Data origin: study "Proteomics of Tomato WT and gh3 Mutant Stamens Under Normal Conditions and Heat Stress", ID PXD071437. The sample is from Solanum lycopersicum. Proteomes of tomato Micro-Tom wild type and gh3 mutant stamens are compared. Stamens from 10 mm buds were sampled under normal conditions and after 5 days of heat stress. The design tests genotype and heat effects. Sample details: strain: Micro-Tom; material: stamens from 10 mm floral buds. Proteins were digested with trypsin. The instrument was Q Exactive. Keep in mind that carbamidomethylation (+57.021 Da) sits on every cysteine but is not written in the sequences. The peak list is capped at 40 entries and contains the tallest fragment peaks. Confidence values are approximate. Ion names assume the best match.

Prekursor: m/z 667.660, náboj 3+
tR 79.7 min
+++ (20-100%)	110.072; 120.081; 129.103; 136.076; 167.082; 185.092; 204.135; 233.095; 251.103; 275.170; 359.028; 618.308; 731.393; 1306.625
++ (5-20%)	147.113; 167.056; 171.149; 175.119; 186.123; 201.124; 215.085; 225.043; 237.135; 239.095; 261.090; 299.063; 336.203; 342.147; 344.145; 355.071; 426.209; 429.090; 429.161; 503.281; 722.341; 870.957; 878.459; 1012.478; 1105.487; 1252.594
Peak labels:
- 147.113: y_1 +K
- 204.135: y_2 +G
- 275.170: y_3 +A
- 503.281: y_5 +DI
- 618.308: y_6 +D
- 731.393: y_7 +L
- 878.459: y_8 +F
- 1306.625: y_12
- 722.341: y_13++ +H
- 261.090: b_2 +EM
- 129.103: y_1-H2O
- 186.123: y_2-H2O
- 342.147: b_3-H2O
- 1105.487: b_10-H2O
- 233.095: a_2
- 237.135: int VH
- 336.203: int VVH
- 344.145: int LDD
- 429.161: int PDSE
- 110.072: H immonium
- 120.081: F immonium
Potential peptides:
* EMVVVHPDSEFLDDIAGK, probability 99%
Modified residues: none | Molecular formula: C88H137N21O30S | Calculated mass: 1999.9561 Da | Bonds covered: 10 of 17 | Observed mass: 1999.958 Da